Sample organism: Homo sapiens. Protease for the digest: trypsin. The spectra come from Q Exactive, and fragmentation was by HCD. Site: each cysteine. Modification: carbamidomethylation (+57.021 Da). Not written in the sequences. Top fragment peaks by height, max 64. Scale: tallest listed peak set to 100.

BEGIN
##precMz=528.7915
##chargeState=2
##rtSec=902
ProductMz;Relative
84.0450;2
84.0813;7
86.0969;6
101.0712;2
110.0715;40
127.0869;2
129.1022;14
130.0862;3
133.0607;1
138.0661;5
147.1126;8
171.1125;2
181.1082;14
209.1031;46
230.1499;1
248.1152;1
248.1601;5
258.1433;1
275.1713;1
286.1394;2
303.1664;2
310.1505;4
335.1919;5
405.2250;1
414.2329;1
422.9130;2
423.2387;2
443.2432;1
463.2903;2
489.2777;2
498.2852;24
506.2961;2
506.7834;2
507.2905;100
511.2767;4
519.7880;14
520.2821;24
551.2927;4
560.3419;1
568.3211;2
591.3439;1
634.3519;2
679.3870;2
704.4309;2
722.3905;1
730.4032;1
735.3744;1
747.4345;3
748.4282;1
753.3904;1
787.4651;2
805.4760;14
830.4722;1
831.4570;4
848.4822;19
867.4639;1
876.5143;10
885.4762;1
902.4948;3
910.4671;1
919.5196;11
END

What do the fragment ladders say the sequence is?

Precursor: m/z 528.7915; charge: 2+; neutral mass: 1055.568 Da.

y-ion series, C-terminus onward, starting at 19.018 (water plus a proton):
y1 147.1126: +128.0948 = K
y2 248.1601: +101.0475 = T
y3 335.1919: +87.0318 = S
y4 506.2961: +171.1042 = K(+43.01)
y5 634.3519: +128.0558 = Q
y6 747.4345: +113.0826 = L/I
y7 848.4822: +101.0477 = T
y8 919.5196: +71.0374 = A
Spacing between the final y ion and MH+: 137.06 = H

In the b series, reading runs from the N-terminus and begins at a proton (1.007):
b2 209.1031: +208.0958 = possibly A + H (order not shown)
b3 310.1505: +101.0474 = T
b4 423.2387: +113.0882 = L/I
b5 551.2927: +128.0540 = Q
b6 722.3905: +171.0978 = K(+43.01)
b8 910.4671: +188.0766 = possibly G + M, or S + T (order not shown)
The whole peptide (MH+ - H2O) lies 128.10 above the last b ion, matching K

Match = HATLQK[Carbamyl]STK, mass (calc.) = 1055.572 Da. The masses do not tell L from I, so that choice is not read from the ladders.

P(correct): 90%
Labelled peaks:
209.1031,b2
110.0715,H immonium
520.2821,precursor-NH3²⁺
848.4822,y7
519.7880,precursor-H2O²⁺
129.1022,y1-H2O
181.1082,a2
919.5196,y8
147.1126,y1
84.0813,K-NH3 immonium
86.0969,L/I immonium
335.1919,y3
248.1601,y2
310.1505,b3
551.2927,b5
831.4570,y7-NH3
130.0862,y1-NH3
747.4345,y6
902.4948,y8-NH3
423.2387,b4
634.3519,y5
101.0712,Q immonium
506.2961,y4
84.0450,Q-NH3 immonium
830.4722,y7-H2O
230.1499,y2-H2O
405.2250,b4-H2O
414.2329,int ATLQ
722.3905,b6
730.4032,y6-NH3
910.4671,b8